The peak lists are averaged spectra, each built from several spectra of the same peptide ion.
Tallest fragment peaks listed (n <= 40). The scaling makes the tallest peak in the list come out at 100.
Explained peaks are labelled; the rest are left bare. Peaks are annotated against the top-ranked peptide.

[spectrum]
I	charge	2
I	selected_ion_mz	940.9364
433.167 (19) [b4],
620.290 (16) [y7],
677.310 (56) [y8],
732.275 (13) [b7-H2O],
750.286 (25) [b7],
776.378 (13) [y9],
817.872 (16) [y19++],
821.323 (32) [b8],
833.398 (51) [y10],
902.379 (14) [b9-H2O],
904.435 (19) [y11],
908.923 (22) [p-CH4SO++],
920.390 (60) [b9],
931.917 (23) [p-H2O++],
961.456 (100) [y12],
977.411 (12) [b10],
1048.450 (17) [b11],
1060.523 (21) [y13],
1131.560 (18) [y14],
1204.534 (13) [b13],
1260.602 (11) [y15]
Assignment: M[+15.9949]VGESTEAVGAGVGGGSSGQK, 99%
Mods: oxidation on M1
Formula: C74H125N23O32S
Bonds covered: 11 of 20

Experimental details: Sampled organism(s): Zea mays. Dissociation method: CID.